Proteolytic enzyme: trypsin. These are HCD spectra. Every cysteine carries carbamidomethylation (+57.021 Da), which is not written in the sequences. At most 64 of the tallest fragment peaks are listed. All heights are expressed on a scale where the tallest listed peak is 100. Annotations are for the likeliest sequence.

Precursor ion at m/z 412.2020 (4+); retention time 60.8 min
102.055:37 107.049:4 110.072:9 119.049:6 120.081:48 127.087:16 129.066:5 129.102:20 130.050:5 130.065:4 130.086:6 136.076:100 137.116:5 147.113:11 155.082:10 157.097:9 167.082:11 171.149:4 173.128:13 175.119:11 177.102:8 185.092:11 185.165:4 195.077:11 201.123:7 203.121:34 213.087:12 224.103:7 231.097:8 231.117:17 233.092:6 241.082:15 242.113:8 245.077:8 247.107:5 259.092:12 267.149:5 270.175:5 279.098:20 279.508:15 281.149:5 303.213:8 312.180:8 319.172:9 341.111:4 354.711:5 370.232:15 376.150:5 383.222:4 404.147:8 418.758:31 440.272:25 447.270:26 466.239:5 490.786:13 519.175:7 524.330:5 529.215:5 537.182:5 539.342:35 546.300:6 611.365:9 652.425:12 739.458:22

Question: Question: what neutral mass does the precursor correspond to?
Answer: 1644.779 Da, obtained as 4 × (m/z − 1.00728).

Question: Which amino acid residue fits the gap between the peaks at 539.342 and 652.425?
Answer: It works out to 113.083, which fits leucine or isoleucine (L/I) (residue mass 113.084).

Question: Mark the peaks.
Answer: 147.113: y1 | 303.213: y2 | 440.272: y3 | 539.342: y4 | 270.175: y4²⁺ | 652.425: y5 | 739.458: y6 | 370.232: y6²⁺ | 418.758: y7²⁺ | 279.508: y7³⁺ | 447.270: y8²⁺ | 490.786: y9²⁺ | 259.092: b2 | 537.182: b4 | 129.102: y1-H2O | 130.086: y1-NH3 | 546.300: y10-H2O²⁺ | 241.082: b2-H2O | 404.147: b3-H2O | 519.175: b4-H2O | 102.055: a1 | 231.097: a2 | 127.087: GP-CO internal | 155.082: GP internal | 157.097: PS-CO internal | 167.082: PS-H2O internal | 173.128: SI-CO internal | 185.092: PS internal | 201.123: SI internal | 224.103: SGP-H2O internal | 242.113: SGP internal | 245.077: DE internal | 279.098: YD internal | 110.072: immonium H | 136.076: immonium Y

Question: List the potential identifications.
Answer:
* Q(deam)EYDESGPSIVHRK | 99%

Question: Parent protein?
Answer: Actin, cytoplasmic 2 (ACTG1, P63261), residues 360 to 373 (shared; other genes: 6).